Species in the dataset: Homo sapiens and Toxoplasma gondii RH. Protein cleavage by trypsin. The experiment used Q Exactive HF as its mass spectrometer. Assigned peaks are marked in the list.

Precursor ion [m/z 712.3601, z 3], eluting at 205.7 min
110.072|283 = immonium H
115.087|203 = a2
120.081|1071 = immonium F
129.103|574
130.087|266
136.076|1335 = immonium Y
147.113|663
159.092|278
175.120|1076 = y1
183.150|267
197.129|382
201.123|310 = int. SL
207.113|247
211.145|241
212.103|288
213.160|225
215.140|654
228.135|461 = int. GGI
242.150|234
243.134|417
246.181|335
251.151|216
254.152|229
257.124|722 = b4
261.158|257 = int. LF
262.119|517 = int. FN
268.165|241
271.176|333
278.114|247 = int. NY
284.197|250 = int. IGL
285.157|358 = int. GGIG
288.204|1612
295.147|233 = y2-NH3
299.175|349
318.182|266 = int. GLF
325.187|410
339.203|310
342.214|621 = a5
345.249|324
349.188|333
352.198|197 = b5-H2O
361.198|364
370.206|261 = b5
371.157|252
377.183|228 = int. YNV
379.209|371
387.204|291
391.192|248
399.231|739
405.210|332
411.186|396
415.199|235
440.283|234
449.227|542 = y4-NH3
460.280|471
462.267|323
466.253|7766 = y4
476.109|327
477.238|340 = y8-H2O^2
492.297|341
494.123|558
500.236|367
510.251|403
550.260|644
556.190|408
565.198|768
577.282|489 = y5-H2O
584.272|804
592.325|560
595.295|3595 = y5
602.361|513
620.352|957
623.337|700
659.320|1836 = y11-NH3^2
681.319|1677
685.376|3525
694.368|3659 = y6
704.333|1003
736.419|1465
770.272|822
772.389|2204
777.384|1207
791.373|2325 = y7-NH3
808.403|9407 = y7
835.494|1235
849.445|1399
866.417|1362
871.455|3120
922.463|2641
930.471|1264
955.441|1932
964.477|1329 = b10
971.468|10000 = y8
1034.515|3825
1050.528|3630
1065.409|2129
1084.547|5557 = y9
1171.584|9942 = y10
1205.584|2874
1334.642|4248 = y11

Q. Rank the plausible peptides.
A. AAGGIGLFNYSLYNVEPGHR (confidence 0.99)

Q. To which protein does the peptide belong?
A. Prohibitin (BN1205_022550, B9PGD2, Toxoplasma gondii), residues 22 to 41.